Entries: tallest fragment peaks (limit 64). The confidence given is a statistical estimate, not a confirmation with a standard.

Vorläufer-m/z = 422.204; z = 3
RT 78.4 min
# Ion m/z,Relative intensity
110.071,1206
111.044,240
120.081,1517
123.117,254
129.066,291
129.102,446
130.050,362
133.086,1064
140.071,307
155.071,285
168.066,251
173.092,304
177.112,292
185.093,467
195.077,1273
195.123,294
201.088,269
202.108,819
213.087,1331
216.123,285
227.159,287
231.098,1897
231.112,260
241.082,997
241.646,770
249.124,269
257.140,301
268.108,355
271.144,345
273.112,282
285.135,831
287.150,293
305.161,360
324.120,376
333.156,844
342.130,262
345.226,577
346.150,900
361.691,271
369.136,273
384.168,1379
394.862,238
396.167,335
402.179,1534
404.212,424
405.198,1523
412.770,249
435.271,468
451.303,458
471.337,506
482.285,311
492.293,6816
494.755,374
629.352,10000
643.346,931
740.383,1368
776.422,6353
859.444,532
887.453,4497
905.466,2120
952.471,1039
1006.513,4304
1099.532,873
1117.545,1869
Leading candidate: EETEFHGLRF
Estimated confidence: high
Chemical formula: C57H81N15O18
Explained intensity: 62%
Taxon: Homo sapiens
Precursor neutral mass: 1263.590 Da
Order taken from the database: L8-F10
Annotation: 110.071 (imm(H)) | 120.081 (imm(F)) | 231.098 (a2) | 241.082 (b2-H2O) | 257.140 (internal FH-CO) | 285.135 (internal FH) | 305.161 (y2-NH3) | 342.130 (b3-H2O) | 435.271 (y3) | 492.293 (y4) | 494.755 (y8-H2O++) | 629.352 (y5) | 776.422 (y6) | 887.453 (y7-H2O) | 905.466 (y7) | 1006.513 (y8) | 1117.545 (y9-H2O)

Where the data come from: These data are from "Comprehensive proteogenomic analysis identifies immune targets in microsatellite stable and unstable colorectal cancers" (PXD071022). The sample derives from Homo sapiens. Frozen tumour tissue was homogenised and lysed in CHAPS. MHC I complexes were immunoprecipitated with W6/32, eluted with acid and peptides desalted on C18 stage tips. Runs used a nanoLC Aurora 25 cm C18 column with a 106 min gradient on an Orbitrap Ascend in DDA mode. Recorded for this sample: material: primary tumor tissue (colon); clinical group: colorectal signet ring cell carcinoma; extract: HLA class I peptides (W6/32 immunoprecipitation). The samples were not digested with a protease. Instrument of acquisition: Orbitrap Ascend.